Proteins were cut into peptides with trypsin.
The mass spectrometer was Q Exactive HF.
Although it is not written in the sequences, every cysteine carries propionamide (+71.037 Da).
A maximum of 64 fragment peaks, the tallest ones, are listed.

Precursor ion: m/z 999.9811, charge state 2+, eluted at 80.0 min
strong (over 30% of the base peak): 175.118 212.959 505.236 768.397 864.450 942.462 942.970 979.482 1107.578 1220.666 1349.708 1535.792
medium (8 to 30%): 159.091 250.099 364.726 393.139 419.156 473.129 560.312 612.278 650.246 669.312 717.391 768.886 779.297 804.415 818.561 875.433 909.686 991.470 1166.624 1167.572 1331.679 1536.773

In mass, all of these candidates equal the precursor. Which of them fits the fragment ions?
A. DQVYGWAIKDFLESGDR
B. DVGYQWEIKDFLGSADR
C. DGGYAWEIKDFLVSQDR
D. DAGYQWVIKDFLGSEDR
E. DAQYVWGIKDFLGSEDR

Selected: C, DGGYAWEIKDFLVSQDR. Count the b and y ions that match: 2 for A, 4 for B, 14 for C, 2 for D and 2 for E.

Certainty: very strong, 99%
Annotated peaks: 1107.58 -> y9; 979.48 -> y8; 1220.67 -> y10; 1349.71 -> y11; 864.45 -> y7; 175.12 -> y1; 942.97 -> y16 2+ 13C; 1535.79 -> y12; 505.24 -> y4; 942.46 -> y16 2+; 768.40 -> y12 2+; 159.09 -> immonium W; 393.14 -> b4; 1331.68 -> y11-H2O; 650.25 -> b6; 779.30 -> b7; 991.47 -> precursor-NH3 2+; 717.39 -> y6